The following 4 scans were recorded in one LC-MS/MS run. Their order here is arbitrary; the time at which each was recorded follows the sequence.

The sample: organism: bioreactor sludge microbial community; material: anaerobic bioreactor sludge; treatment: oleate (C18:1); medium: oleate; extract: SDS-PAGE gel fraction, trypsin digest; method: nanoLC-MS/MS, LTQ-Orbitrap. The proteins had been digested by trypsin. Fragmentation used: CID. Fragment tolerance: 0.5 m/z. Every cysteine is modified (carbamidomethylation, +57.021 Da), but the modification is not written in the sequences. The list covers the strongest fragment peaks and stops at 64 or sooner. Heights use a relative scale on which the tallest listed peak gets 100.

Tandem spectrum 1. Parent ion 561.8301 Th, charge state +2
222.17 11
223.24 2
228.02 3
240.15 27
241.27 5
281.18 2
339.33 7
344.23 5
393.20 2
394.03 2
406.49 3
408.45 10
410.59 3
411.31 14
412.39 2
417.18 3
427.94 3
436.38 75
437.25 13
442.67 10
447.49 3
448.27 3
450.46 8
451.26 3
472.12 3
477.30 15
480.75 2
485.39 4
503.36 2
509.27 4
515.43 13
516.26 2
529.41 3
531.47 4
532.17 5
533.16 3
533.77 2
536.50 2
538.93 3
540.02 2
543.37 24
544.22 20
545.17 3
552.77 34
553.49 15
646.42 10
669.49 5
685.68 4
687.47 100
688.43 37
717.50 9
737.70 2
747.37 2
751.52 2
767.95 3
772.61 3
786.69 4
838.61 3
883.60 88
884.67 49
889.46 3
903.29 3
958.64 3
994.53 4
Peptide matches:
#1 (-17.03)-QKPVPIATASK [secure]
What each peak is: [(222.17, "b2-H2O"), (240.15, "b2"), (344.23, "y7^2+"), (408.45, "a4"), (436.38, "b4"), (437.25, "b4 iso1"), (442.67, "y9^2+"), (477.30, "y5"), (515.43, "b5-H2O"), (552.77, "p-H2O^2+"), (646.42, "b6"), (669.49, "y7-H2O"), (687.47, "y7"), (688.43, "y7 iso1"), (717.50, "b7"), (883.60, "y9"), (884.67, "y9 iso1"), (958.64, "b10-H2O")]
Recorded at 18.8 min

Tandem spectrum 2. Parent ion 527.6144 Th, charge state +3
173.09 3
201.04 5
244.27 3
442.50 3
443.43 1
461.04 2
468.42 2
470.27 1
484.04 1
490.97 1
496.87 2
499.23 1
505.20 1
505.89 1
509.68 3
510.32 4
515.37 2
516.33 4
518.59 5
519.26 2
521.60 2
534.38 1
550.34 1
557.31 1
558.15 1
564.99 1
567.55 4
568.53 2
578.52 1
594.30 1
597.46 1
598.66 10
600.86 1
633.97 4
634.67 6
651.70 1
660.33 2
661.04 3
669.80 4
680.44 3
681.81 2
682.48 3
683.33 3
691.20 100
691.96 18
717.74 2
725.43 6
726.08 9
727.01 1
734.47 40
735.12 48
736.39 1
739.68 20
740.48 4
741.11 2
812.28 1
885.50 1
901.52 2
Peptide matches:
#1 ISNAEVESALVSHPK [secure]
What each peak is: [(173.09, "a2"), (201.04, "b2"), (244.27, "y2"), (442.50, "b9-H2O^2+"), (515.37, "b5"), (567.55, "y5"), (568.53, "y5 iso1"), (598.66, "y11^2+"), (633.97, "y12^2+"), (680.44, "y6"), (691.20, "y13^2+"), (734.47, "y14^2+")]
Recorded at 23.9 min

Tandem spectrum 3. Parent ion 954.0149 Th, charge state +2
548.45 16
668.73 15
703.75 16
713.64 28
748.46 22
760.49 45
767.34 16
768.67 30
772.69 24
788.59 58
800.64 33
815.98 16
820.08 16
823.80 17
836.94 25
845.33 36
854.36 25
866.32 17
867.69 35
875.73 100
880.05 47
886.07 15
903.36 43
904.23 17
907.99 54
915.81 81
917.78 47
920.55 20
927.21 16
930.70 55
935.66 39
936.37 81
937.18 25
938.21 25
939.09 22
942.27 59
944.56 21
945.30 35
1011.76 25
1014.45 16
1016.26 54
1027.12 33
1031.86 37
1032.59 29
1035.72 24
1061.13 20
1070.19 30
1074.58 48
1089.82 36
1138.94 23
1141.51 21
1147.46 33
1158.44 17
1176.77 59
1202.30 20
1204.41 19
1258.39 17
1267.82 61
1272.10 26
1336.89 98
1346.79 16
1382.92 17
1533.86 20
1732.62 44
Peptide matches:
#1 AFIQTGISTIDGTNTLVR [secure]
What each peak is: [(703.75, "y6 or a7"), (713.64, "b7-H2O"), (760.49, "y7"), (788.59, "y15^2+"), (800.64, "b8-H2O"), (845.33, "y16^2+"), (875.73, "y8"), (945.30, "p-H2O^2+"), (1032.59, "b10"), (1089.82, "y10"), (1176.77, "y11"), (1346.79, "y13")]
Recorded at 36.6 min

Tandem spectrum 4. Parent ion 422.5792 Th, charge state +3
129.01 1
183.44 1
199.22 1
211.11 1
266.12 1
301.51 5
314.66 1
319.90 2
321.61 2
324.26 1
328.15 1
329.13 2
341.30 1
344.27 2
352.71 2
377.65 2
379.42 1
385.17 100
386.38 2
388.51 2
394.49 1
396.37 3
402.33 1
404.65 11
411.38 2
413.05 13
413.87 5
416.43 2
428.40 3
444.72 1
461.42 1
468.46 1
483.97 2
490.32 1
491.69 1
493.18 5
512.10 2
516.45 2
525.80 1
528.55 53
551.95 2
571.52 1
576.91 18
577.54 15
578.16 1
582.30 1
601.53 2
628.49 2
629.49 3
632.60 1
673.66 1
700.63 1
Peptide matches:
#1 LPAEVKPEQVR [secure]
What each peak is: [(319.90, "b6^2+"), (329.13, "y8^3+"), (385.17, "y10^3+"), (428.40, "y7^2+"), (483.97, "y8-H2O^2+"), (528.55, "y9^2+"), (576.91, "y10^2+"), (628.49, "y5")]
Recorded at 18.2 min